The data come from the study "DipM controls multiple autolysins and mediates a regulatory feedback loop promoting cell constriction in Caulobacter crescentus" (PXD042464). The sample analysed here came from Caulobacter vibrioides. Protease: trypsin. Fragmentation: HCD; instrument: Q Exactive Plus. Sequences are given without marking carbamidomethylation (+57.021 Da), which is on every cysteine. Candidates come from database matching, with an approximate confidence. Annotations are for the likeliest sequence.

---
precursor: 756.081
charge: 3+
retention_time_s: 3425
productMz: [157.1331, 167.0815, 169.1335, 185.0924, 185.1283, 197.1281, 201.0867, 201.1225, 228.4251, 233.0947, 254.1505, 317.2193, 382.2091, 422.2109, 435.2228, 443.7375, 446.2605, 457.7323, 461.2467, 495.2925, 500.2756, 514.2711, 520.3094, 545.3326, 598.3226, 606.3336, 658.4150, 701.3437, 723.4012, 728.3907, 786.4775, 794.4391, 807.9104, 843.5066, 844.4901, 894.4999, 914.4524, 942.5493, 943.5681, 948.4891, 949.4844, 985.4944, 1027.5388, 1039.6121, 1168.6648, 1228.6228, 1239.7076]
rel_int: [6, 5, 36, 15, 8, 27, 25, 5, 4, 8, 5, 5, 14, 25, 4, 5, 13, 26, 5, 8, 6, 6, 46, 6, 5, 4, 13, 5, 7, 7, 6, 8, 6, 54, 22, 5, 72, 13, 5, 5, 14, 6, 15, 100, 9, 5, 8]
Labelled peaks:
- 317.22: y(3)
- 446.26: y(4)
- 545.33: y(5)
- 658.42: y(6)
- 786.48: y(7)
- 843.51: y(8)
- 942.55: y(9)
- 1039.61: y(10)
- 520.31: y(10)^2+
- 1168.66: y(11)
- 1239.71: y(12)
- 201.12: b(2)
- 728.39: b(7)
- 422.21: b(8)^2+
- 914.45: b(9)
- 457.73: b(9)^2+
- 1027.54: b(10)
- 514.27: b(10)^2+
- 157.13: int(AL-CO)
- 169.13: int(PV-CO)
- 185.13: int(AL)
- 197.13: int(PV)
- 201.09: int(AE)
- 254.15: int(PVG)
- 382.21: int(PVGQ)
- 495.29: int(PVGQI)
Possible sequences:
- ISEKQAADALAEPVGQIVEAVK (high, 99%)
Modifications: none; Formula: C99H168N26O34; Bond coverage: 14 of 21; From protein: Cell shape-determining protein MreB (mreB, A0A0H3C7V4); Precursor neutral mass: 2265.221 Da; Order not fixed by the main ion series: I1-S2, E3-A7, A20-K22